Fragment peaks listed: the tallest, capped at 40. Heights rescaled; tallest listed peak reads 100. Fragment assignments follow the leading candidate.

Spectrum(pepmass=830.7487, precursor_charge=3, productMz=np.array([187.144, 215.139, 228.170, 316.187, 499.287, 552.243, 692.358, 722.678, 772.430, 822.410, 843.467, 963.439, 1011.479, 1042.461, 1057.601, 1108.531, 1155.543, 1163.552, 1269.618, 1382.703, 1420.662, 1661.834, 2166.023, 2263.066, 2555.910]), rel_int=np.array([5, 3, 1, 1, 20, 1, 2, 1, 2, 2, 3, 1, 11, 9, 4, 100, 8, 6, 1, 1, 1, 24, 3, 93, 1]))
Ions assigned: b2 228.170, int. PPQND 552.243, y19 3+ 722.678, y8 1011.479, y9 1108.531, b12 1269.618, b13 1382.703, y19 2166.023, y20 2263.066
Likeliest peptide: KVPPQNDSFGAQLPPMHQQQSR
Probability correct: 0.60
Precursor neutral mass: 2489.224 Da

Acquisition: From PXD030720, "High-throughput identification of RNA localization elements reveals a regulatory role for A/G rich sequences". organism=Mus musculus. The study identifies RNA sequence elements in mouse 3′ UTRs that direct transcripts to neurites, using a massively parallel reporter assay in neuronal cell lines. Proteins binding the identified localization elements were found by pull-down with desthiobiotinylated RNA probes from lysates of differentiated CAD or N2a cells, followed by LC-MS/MS. The protease here was trypsin. Note that the instrument was Q Exactive HF. Where isotope peaks gave a fragment's charge, it was converted to its singly charged m/z.